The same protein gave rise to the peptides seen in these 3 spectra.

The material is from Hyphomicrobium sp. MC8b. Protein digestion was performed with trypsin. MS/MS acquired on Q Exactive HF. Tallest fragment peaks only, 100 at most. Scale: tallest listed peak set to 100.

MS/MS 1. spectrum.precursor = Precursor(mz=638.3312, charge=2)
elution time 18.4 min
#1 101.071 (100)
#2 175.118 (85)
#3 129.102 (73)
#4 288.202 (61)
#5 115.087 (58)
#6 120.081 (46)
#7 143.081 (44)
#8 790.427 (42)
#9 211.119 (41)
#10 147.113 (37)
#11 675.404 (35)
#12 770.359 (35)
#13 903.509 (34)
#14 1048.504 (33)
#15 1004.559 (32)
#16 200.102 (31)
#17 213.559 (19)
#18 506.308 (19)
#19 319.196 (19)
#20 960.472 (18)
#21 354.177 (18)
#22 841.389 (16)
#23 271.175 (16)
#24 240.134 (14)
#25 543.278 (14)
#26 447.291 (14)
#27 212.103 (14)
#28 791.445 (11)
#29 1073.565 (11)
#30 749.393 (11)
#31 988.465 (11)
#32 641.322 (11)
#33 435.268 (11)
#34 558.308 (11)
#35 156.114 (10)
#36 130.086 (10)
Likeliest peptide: ARNGQNEAFLR [high, 99%]
Assigned peaks: Q immonium 101.071, F immonium 120.081, y_1 175.118, b_2-NH3 211.119, y_2-NH3 271.175, y_2 288.202, y_3 435.268, y_4 506.308, b_6 641.322, y_6 749.393, b_7 770.359, b_8 841.389, b_9 988.465, y_9 1048.504

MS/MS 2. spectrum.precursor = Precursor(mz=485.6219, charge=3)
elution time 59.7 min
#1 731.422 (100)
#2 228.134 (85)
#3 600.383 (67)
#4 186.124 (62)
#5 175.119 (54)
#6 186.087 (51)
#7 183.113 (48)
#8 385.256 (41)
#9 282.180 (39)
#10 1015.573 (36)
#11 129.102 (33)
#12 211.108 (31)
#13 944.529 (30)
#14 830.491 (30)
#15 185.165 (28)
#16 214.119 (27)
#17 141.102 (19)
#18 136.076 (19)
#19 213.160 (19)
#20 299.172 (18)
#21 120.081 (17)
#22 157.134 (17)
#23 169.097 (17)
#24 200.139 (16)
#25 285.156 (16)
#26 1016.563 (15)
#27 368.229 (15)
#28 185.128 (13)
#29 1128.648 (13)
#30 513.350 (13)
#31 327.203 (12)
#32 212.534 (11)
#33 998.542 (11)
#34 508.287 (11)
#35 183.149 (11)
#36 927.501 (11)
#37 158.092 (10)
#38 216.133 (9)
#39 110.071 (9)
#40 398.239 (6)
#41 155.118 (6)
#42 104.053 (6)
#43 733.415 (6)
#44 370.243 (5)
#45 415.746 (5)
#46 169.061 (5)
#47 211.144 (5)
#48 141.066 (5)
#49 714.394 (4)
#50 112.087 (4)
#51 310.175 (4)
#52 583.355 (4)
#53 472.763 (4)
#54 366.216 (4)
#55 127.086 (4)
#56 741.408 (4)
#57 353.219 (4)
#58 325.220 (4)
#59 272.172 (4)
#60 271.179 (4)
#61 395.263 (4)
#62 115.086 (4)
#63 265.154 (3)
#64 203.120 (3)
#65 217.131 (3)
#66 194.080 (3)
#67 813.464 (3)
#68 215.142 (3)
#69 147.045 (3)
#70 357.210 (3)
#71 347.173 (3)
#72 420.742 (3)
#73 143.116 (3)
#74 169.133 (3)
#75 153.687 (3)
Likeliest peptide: LNVLANVMSKPLR [high, 99%]
Assigned peaks: M immonium 104.053, R-NH3 immonium 112.087, LA-CO internal 157.134, y_1-NH3 158.092, y_1 175.119, PL-CO internal 183.149, LA internal 185.128, VL-CO internal 185.165, AN internal 186.087, NV-CO internal 186.124, a_2 200.139, b_2-NH3 211.108, PL internal 211.144, VL internal 213.160, NV internal 214.119, SK internal 216.133, b_2 228.134, y_2-NH3 271.179, ANV internal 285.156, LAN internal 299.172, b_3-NH3 310.175, b_3 327.203, MSK internal 347.173, y_6-H2O++ 357.210, y_6++ 366.216, y_3-NH3 368.229, y_3 385.256, NVLA internal 398.239, y_7++ 415.746, y_9++ 508.287, y_4 513.350, y_5-NH3 583.355, y_5 600.383, y_6-NH3 714.394, y_6 731.422, y_7-NH3 813.464, y_7 830.491, y_8-NH3 927.501, y_8 944.529, y_9-NH3 998.542, y_9 1015.573, y_10 1128.648

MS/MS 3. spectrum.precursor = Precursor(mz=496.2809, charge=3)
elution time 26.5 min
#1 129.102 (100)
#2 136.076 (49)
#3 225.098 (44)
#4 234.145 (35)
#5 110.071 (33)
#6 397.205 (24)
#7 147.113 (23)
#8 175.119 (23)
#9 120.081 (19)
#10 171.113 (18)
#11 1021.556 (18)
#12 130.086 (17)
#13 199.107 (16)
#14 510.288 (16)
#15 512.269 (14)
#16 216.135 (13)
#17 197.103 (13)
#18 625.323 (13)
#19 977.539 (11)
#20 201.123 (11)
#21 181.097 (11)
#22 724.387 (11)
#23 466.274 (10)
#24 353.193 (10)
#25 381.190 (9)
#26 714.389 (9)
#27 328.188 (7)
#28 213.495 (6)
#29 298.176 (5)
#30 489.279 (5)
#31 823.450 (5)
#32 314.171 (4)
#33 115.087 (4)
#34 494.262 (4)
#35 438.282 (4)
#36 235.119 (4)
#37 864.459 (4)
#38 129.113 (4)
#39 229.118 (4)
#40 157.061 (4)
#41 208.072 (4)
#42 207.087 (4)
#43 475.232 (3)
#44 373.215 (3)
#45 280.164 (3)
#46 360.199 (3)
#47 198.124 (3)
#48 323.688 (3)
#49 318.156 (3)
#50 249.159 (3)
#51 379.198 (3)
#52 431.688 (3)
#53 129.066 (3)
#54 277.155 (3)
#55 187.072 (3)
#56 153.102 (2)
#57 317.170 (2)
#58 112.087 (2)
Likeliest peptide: IKSHPTVVDIYSK [high, 99%]
Assigned peaks: H immonium 110.071, y_1-H2O 129.102, y_1-NH3 130.086, Y immonium 136.076, y_1 147.113, SH-CO internal 197.103, y_3++ 199.107, TV internal 201.123, SH-H2O internal 207.087, y_2-H2O 216.135, SH internal 225.098, DI internal 229.118, y_2 234.145, HP internal 235.119, IY-CO internal 249.159, IY internal 277.155, PTV-H2O internal 280.164, PTV internal 298.176, VVD internal 314.171, b_6-H2O++ 323.688, VDI internal 328.188, KSH internal 353.193, b_7-H2O++ 373.215, y_3-H2O 379.198, y_3 397.205, a_4 438.282, b_4 466.274, b_9++ 489.279, y_4 510.288, PTVVD internal 512.269, y_5 625.323, y_6 724.387, y_7 823.450, b_9 977.539, y_9 1021.556

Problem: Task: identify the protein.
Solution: 2-oxoglutarate dehydrogenase E1 component (SAMN04488557_3219, A0A1I7NSH7, Hyphomicrobium facile).

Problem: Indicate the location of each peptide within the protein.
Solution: ARNGQNEAFLR (2-12), LNVLANVMSKPLR (300-312), IKSHPTVVDIYSK (517-529).

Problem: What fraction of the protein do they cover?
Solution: 37 of its 987 residues (4%).